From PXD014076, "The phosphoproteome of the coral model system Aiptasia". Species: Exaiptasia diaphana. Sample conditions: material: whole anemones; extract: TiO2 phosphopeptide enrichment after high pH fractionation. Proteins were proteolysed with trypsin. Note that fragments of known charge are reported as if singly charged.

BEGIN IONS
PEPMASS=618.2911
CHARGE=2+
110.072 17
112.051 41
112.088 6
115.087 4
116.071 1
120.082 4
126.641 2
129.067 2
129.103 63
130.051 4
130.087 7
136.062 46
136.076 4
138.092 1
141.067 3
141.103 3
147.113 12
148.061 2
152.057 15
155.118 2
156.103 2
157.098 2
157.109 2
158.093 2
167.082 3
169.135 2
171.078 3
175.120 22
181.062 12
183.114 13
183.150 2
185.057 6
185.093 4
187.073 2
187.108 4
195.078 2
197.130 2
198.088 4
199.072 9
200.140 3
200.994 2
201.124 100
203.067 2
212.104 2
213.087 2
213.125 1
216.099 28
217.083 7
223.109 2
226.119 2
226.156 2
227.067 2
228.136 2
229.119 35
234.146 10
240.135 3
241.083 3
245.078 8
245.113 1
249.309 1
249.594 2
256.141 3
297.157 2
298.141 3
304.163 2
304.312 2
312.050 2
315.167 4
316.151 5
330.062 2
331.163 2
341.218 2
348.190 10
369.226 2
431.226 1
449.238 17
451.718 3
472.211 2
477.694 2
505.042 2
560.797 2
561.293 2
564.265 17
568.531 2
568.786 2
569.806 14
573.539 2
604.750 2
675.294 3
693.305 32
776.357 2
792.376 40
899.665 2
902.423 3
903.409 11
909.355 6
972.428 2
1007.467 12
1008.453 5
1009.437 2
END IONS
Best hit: DLSQVEDTNSK
Confidence in the match: almost certain
Modifications: none; Calculated monoisotopic mass: 1234.5677 Da; Precursor error: -0.1 ppm; Share of listed intensity explained: 58%; Cleavages seen: 9 of 10; Source protein: Uncharacterized protein (A0A913XA20); Observed mass: 1234.568 Da
Fragment annotation: y1-H2O = 129.103; y1-NH3 = 130.087; y1 = 147.113; int(SQ-H2O) = 198.088; int(DT-H2O) = 199.072; int(QV-CO) = 200.140; a2 = 201.124; int(SQ) = 216.099; int(DT) = 217.083; int(ED-H2O) = 227.067; int(QV) = 228.136; b2 = 229.119; y2 = 234.146; int(ED) = 245.078; int(SQV-H2O) = 297.157; b3-H2O = 298.141; int(SQV) = 315.167; b3 = 316.151; y3-NH3 = 331.163; y3 = 348.190; y4-H2O = 431.226; y4 = 449.238; y8-H2O++ = 451.718; y5 = 564.265; y6-H2O = 675.294; y6 = 693.305; y7 = 792.376; y8-H2O = 902.423; y8-NH3 = 903.409; y9 = 1007.467